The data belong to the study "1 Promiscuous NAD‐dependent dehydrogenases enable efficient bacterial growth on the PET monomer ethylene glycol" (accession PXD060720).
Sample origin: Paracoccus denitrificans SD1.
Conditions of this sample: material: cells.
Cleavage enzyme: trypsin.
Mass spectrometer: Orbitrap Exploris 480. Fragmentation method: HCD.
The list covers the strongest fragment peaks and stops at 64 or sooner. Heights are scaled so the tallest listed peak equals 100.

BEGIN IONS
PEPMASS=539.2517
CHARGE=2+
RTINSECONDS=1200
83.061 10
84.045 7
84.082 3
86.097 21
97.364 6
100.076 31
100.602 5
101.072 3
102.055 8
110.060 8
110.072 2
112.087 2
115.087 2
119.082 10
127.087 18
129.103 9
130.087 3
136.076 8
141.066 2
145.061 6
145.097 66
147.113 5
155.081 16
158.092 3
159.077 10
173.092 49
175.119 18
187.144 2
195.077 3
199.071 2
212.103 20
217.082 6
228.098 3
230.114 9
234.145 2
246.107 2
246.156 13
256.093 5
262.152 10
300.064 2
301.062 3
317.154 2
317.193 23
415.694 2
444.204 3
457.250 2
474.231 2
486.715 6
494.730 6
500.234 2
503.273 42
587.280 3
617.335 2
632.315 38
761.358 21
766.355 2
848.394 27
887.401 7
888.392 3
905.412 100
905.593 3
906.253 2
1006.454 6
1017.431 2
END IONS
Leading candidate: ATGSEEWAAR 0.99
Modified residues: none; Elemental formula: C45H68N14O17; Calculated monoisotopic mass: 1076.4887 Da; Mass error: +0.1 ppm; Backbone bonds with an ion: 9 of 9; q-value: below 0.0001; Precursor neutral mass: 1076.489 Da
Interpreted peaks:
84.045  Imm-E-H2O
102.055  Imm-E
112.087  Imm-R-NH3
141.066  int. TG-H2O
145.061  int. GS
145.097  a2
155.081  b2-H2O
158.092  y1-NH3
159.077  int. TG
173.092  b2
175.119  y1
199.071  int. SE-H2O
212.103  b3-H2O
217.082  int. SE
228.098  int. TGS-H2O
230.114  b3
246.107  int. TGS
246.156  y2
317.193  y3
415.694  y7-H2O++
444.204  y8-H2O++
494.730  y9-H2O++
503.273  y4
632.315  y5
761.358  y6
848.394  y7
887.401  y8-H2O
888.392  y8-NH3
905.412  y8
1006.454  y9